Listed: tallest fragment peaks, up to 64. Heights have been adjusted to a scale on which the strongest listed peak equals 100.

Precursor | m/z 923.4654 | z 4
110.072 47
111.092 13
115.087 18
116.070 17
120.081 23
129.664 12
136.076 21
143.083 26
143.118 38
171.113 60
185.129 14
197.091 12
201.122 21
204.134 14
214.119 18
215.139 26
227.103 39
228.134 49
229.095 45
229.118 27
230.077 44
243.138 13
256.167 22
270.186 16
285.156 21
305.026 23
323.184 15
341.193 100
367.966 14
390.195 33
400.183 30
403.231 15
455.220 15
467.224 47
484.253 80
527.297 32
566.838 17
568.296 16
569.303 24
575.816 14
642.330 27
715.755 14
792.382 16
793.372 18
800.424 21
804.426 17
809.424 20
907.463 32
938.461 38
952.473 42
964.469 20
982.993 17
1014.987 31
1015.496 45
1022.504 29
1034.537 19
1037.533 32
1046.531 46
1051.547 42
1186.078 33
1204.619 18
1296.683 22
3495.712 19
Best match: AALNNPEVE(+14.02)VVAVNDLTDANM(+15.99)LAHLLQYDSVHGK, favoured, 80% / AALNNPE(+14.02)VEVVAVNDLTDANM(+15.99)LAHLLQYDSVHGK, outside chance, 5%
Protein: Glyceraldehyde-3-phosphate dehydrogenase 1 (gapA, P09124); Protein's organism: Bacillus subtilis
Explained peaks for the first candidate: y3+ at 341.19, b5+ at 484.25, internal VA at 171.11, internal LN at 228.13, y8++ at 467.22, imm. H at 110.07, y9+ at 1046.53, internal NN at 229.10, y18++ iso1 at 1015.50, internal ND at 230.08, b10+ at 1051.55, b9+ at 952.47, internal PE at 227.10, internal VA-CO at 143.12, y21++ at 1186.08, y28+++ at 1037.53, y5+ at 527.30, y18++ at 1014.99, internal AVND at 400.18, y6+ at 642.33, internal EV at 229.12, internal LT at 215.14, b2+ at 143.08, b3+ at 256.17, y11+ at 1296.68, imm. Y at 136.08, internal AVN at 285.16, b8+ at 809.42, y17++ at 964.47, b10-NH3+ at 1034.54, a2+ at 115.09, b12-NH3+ at 1204.62, internal VN at 214.12, y18-CH4SO++ at 982.99, internal PEVE(+14.02)V at 568.30, b8-NH3+ at 792.38, y3-H2O+ at 323.18, internal AL at 185.13, y2+ at 204.13

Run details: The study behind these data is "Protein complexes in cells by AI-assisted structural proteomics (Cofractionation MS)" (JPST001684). Material from Bacillus subtilis subsp. subtilis str. 168 was analysed. The sample: strain: 168. The proteins were cleaved with trypsin. Acquisition instrument: Q Exactive.